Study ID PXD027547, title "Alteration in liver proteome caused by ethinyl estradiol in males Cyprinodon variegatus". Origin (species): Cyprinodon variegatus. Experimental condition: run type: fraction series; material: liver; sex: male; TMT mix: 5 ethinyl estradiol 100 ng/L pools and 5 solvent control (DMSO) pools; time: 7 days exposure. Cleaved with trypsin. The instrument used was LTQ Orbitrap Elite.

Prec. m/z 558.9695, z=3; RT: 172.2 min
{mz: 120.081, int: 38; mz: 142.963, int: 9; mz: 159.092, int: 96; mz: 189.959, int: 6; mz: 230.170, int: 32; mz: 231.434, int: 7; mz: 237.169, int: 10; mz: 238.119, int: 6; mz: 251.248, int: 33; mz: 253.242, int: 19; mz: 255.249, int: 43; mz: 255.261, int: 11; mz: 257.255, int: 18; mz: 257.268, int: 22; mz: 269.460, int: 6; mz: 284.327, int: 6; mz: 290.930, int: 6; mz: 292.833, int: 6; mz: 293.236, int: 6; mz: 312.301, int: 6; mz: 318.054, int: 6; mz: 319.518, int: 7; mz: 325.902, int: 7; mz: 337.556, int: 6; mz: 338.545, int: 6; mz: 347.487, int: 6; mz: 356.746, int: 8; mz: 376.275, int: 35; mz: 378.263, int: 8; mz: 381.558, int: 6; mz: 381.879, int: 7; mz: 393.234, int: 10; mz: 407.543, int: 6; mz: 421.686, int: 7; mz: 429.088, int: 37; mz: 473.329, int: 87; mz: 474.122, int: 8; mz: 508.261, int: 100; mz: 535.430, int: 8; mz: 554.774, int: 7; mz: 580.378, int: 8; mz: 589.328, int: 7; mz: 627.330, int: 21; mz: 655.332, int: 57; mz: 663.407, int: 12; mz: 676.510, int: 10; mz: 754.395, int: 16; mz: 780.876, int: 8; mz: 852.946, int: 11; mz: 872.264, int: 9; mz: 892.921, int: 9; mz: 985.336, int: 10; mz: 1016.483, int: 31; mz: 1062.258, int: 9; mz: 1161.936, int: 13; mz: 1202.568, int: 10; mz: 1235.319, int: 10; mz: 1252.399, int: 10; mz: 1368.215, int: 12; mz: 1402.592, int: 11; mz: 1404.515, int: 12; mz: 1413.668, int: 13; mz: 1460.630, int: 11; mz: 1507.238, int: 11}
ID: (tmt)-YDFVFDWPK(tmt)
Probability: 0.99
PTMs: a TMT 6/10/11-plex tag on the N-terminus and a TMT 6/10/11-plex tag on K9; Error: +0.4 ppm; Share of listed intensity explained: 50%; Backbone bonds with an ion: 7 of 8; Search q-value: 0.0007; Neutral mass: 1673.887 Da; Order taken from the database: F5-D6
Fragment annotation:
{mz: 120.081, int: 38 "immonium F"; mz: 142.963, int: 9 "n/a"; mz: 159.092, int: 96 "immonium W"; mz: 189.959, int: 6 "n/a"; mz: 230.170, int: 32 "cleaved tag"; mz: 231.434, int: 7 "n/a"; mz: 237.169, int: 10 "y2^2"; mz: 238.119, int: 6 "n/a"; mz: 251.248, int: 33 "n/a"; mz: 253.242, int: 19 "n/a"; mz: 255.249, int: 43 "n/a"; mz: 255.261, int: 11 "n/a"; mz: 257.255, int: 18 "n/a"; mz: 257.268, int: 22 "n/a"; mz: 269.460, int: 6 "n/a"; mz: 284.327, int: 6 "n/a"; mz: 290.930, int: 6 "n/a"; mz: 292.833, int: 6 "n/a"; mz: 293.236, int: 6 "n/a"; mz: 312.301, int: 6 "n/a"; mz: 318.054, int: 6 "n/a"; mz: 319.518, int: 7 "n/a"; mz: 325.902, int: 7 "n/a"; mz: 337.556, int: 6 "n/a"; mz: 338.545, int: 6 "n/a"; mz: 347.487, int: 6 "n/a"; mz: 356.746, int: 8 "n/a"; mz: 376.275, int: 35 "y1"; mz: 378.263, int: 8 "n/a"; mz: 381.558, int: 6 "n/a"; mz: 381.879, int: 7 "n/a"; mz: 393.234, int: 10 "b1"; mz: 407.543, int: 6 "n/a"; mz: 421.686, int: 7 "n/a"; mz: 429.088, int: 37 "n/a"; mz: 473.329, int: 87 "y2"; mz: 474.122, int: 8 "n/a"; mz: 508.261, int: 100 "b2"; mz: 535.430, int: 8 "n/a"; mz: 554.774, int: 7 "n/a"; mz: 580.378, int: 8 "n/a"; mz: 589.328, int: 7 "n/a"; mz: 627.330, int: 21 "a3"; mz: 655.332, int: 57 "b3"; mz: 663.407, int: 12 "n/a"; mz: 676.510, int: 10 "n/a"; mz: 754.395, int: 16 "b4"; mz: 780.876, int: 8 "n/a"; mz: 852.946, int: 11 "n/a"; mz: 872.264, int: 9 "n/a"; mz: 892.921, int: 9 "n/a"; mz: 985.336, int: 10 "n/a"; mz: 1016.483, int: 31 "b6"; mz: 1062.258, int: 9 "n/a"; mz: 1161.936, int: 13 "n/a"; mz: 1202.568, int: 10 "b7"; mz: 1235.319, int: 10 "n/a"; mz: 1252.399, int: 10 "n/a"; mz: 1368.215, int: 12 "n/a"; mz: 1402.592, int: 11 "n/a"; mz: 1404.515, int: 12 "n/a"; mz: 1413.668, int: 13 "n/a"; mz: 1460.630, int: 11 "n/a"; mz: 1507.238, int: 11 "n/a"}